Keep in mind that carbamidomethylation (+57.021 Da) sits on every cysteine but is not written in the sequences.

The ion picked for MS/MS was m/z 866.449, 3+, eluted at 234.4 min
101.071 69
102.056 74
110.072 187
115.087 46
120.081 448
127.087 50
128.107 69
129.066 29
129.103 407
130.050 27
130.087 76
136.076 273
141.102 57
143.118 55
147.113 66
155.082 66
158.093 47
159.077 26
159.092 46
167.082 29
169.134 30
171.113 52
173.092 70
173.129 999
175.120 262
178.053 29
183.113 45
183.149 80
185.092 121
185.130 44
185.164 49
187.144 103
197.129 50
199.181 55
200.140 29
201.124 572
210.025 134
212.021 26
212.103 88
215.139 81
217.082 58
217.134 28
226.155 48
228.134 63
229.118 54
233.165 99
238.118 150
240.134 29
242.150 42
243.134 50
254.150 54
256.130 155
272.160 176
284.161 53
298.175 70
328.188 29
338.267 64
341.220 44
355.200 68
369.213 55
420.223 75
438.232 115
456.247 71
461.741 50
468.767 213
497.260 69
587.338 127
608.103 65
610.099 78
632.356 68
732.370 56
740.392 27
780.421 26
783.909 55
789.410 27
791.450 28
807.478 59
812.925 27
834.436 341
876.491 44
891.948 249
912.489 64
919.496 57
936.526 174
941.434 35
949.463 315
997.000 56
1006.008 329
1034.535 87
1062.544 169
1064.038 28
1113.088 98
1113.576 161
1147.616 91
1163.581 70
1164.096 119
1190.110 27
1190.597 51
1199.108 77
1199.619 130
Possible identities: {"SIATTLIDDTSSEVLDELYRVTR": "near certain, 99%"}
Modified residues: none
Calculated monoisotopic mass: 2596.3232 Da
Explained intensity: 58%
Cleavages seen: 13 of 22
Measured neutral mass: 2596.325 Da
Stretches of unproven order: S1-I2, S12-E13, V14-D16, L18-T22
Explained peaks: 175.120 y1 +R, 807.478 y6, 936.526 y7 +E, 468.767 y7^2, 632.356 y10^2 +VLD, 740.392 y12^2 +SE, 783.909 y13^2 +S, 834.436 y14^2 +T, 891.948 y15^2 +D, 949.463 y16^2 +D, 1006.008 y17^2 +I, 1062.544 y18^2 +L, 1163.581 y20^2 +TT, 1199.108 y21^2 +A, 201.124 b2 +SI, 272.160 b3 +A, 587.338 b6 +TTL, 158.093 y1-17, 919.496 y7-17, 1034.535 y8-17, 1147.616 y9-17, 997.000 y17-18^2, 1190.110 y21-18^2, 1190.597 y21-17^2, 183.113 b2-18, 254.150 b3-18, 355.200 b4-18, 456.247 b5-18, 173.129 a2, 155.082 AT-18 internal, 173.092 AT internal, 185.130 IA internal, 187.144 TL-28 internal, 197.129 TL-18 internal, 215.139 TL internal, 217.082 DT internal, 229.118 ID internal, 243.134 EL internal, 328.188 VLD internal, 102.056 imm E, 136.076 imm Y, 1199.619 y21^2 iso1

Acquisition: Species of origin: Homo sapiens. Experimental condition: material: peripheral blood mononuclear cells; treatment: inflammatory stimulation; extract: nuclear proteins; method: Q Exactive LC-MS/MS. For digestion, trypsin was used. Dissociation method: HCD.